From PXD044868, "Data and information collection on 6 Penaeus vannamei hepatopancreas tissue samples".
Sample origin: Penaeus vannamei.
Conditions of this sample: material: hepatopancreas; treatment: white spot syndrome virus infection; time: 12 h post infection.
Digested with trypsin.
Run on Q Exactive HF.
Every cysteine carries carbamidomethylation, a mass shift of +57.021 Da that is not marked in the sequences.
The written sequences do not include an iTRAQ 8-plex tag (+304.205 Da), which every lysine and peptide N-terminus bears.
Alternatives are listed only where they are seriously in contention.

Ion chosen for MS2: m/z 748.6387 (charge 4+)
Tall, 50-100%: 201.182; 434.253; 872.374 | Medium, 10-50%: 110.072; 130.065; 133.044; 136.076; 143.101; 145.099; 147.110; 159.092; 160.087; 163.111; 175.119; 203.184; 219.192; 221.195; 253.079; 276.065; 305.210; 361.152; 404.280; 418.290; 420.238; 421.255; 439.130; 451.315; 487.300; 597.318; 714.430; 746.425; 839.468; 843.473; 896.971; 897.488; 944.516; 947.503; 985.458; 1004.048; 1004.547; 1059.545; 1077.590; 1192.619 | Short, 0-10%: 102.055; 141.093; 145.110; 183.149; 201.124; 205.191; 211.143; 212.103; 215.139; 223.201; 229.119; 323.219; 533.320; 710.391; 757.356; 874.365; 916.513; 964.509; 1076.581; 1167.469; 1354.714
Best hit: EYCDLLTDWKDTENLNVVR - 99%
Modified residues: only the fixed ones
Precursor mass error: -0.4 ppm
Explained intensity: 52%
Bond coverage: 15 of 18
Protein match: Translation initiation factor eIF2B subunit delta (C7M84_018505, A0A3R7PYM2)
Protein's organism: Penaeus vannamei
Residues the ladder does not order: N14-L15, N16-V18
Peak annotations: 175.12 is y1, 487.30 is y4, 714.43 is y6, 843.47 is y7, 944.52 is y8, 1059.55 is y9, 746.43 is y10²⁺, 839.47 is y11²⁺, 896.97 is y12²⁺, 947.50 is y13²⁺, 1004.05 is y14²⁺, 434.25 is b1, 597.32 is b2, 757.36 is b3, 872.37 is b4, 985.46 is b5, 201.12 is int. DL-CO, 215.14 is int. LT, 229.12 is int. DL, 276.07 is int. CD, 439.13 is int. YCD, 102.06 is imm E, 133.04 is imm C(cam), 136.08 is imm Y, 159.09 is imm W, 1004.55 is y14²⁺ isotope
Another precursor seems to contribute: DLLEVSDVFR (2+), giving 421.26 is y3, 533.32 is b2, 964.51 is y8, 1076.58 is b7, 1077.59 is y9